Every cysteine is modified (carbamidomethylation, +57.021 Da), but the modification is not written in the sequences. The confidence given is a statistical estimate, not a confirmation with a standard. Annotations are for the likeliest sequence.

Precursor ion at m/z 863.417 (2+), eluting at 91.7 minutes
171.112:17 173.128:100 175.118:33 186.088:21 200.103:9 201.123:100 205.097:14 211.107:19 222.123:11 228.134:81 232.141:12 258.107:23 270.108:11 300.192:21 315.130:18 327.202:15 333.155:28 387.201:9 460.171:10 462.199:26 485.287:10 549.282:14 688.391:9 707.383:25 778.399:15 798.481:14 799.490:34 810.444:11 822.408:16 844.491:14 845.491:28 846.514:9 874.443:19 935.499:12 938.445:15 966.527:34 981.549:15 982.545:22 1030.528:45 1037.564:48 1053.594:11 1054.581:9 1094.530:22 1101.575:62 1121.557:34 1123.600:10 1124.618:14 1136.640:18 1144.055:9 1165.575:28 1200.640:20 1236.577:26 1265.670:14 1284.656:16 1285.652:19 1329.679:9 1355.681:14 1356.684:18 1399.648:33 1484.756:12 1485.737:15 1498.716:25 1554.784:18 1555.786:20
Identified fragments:
ion	m/z
y1	175.118
y2	232.141
y5	549.282
y8	938.445
y10	1094.530
y11	1165.575
b2	205.097
b3	333.155
b4	462.199
y5-CH4SO	485.287
y8-CH4SO	874.443
y10-CH4SO	1030.528
y11-CH4SO	1101.575
y12-CH4SO	1200.640
y13-CH4SO	1329.679
Best candidate: FGQEVAGVM[Oxidation]ELGM[Oxidation]LGR
Assignment confidence: fairly high, 90%
Other possibilities: nothing close
Modified residues: oxidation on M9 and oxidation on M13
Explained intensity: 24%
Bond coverage: 9 of 15
From protein: NADH-quinone oxidoreductase (nuoG, Q1LPV7)
Position in protein: 156-171
Protein's organism: Cupriavidus metallidurans
Observed mass: 1724.819 Da

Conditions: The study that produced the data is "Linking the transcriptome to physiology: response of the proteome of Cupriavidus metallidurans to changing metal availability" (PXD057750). The analysed material came from Cupriavidus metallidurans CH34. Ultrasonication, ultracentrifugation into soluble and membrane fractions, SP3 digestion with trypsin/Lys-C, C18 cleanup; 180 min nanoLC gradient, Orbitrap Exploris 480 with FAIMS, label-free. Digestion: trypsin. Acquired on Orbitrap Exploris 480 with HCD.